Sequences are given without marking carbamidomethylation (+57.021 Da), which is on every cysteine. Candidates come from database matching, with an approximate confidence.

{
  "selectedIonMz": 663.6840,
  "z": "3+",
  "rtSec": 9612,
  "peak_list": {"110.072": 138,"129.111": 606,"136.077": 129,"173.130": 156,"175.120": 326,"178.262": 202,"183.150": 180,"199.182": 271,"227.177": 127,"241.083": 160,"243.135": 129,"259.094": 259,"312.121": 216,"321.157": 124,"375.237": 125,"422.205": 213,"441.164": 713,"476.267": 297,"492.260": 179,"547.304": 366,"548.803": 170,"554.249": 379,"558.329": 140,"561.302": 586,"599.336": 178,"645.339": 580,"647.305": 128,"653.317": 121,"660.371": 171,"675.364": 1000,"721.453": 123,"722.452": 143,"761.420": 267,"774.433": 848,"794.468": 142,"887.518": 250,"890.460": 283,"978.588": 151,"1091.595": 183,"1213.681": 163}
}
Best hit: LLTASQMSGPIETVADSIR
Assignment confidence: probable, 90%
Mods: none | Elemental formula: C84H145N23O30S | Calculated mass: 1988.0248 Da | From protein: HTH-type transcriptional regulator TtuA (RHE_CH02498, Q2K7B1) | Position in protein: 269-287 | Order taken from the database: T3-I11, A15-D16, S17-I18
Labelled peaks: y1 = 175.12, y3 = 375.24, y5 = 561.30, y6 = 660.37, y7 = 761.42, y8 = 890.46, b2 = 227.18, a2 = 199.18

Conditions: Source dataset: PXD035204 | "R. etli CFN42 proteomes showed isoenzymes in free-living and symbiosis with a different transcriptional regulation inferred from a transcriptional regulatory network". The origin of the sample is Rhizobium etli CFN 42. Conditions of this sample: strain: CFN42; material: bacteroids from root nodules; setting: symbiosis with Phaseolus vulgaris; time: 18 days post-inoculation. Cleaved with trypsin. Spectra were acquired by HCD fragmentation; the instrument was LTQ.